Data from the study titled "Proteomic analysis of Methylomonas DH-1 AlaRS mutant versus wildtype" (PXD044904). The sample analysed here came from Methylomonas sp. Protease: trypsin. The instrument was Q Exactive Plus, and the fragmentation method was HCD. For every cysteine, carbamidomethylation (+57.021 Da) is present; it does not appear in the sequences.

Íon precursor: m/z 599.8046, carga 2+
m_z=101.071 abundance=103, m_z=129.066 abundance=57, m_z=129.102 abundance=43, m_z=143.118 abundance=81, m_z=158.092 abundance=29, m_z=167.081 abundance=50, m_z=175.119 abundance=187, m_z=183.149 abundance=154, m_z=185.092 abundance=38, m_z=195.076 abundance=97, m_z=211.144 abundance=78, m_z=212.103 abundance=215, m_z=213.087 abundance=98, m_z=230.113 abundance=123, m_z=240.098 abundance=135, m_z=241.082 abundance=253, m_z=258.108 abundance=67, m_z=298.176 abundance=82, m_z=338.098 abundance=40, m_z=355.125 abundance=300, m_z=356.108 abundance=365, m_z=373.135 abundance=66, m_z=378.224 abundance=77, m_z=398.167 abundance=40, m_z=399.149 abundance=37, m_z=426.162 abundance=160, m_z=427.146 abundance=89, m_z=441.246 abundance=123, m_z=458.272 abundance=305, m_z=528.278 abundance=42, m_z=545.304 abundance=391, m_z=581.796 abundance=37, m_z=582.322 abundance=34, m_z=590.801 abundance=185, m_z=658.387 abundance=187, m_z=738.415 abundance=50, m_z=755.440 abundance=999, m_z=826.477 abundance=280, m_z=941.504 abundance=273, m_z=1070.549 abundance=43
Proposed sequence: QEDAPLSPSVR
Confidence: very high
PTMs: none; Mass error: -3.6 ppm; Explained intensity: 87%; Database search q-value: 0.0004; Order not fixed by the main ion series: P8-V10
Peak assignments:
m/z 755.440: y7
m/z 545.304: y5
m/z 356.108: b3-NH3
m/z 458.272: y4
m/z 355.125: b3-H2O
m/z 826.477: y8
m/z 941.504: y9
m/z 241.082: b2-NH3
m/z 175.119: y1
m/z 658.387: y6
m/z 590.801: parent-H2O(2+)
m/z 426.162: b4-H2O
m/z 183.149: int PL-CO
m/z 240.098: b2-H2O
m/z 230.113: a2
m/z 441.246: y4-NH3
m/z 101.071: a1
m/z 427.146: b4-NH3
m/z 298.176: int PLS
m/z 211.144: int PL
m/z 378.224: y7(2+)
m/z 258.108: b2
m/z 373.135: b3
m/z 738.415: y7-NH3
m/z 167.081: int SP-H2O
m/z 1070.549: y10
m/z 528.278: y5-NH3
m/z 185.092: int SP
m/z 158.092: y1-NH3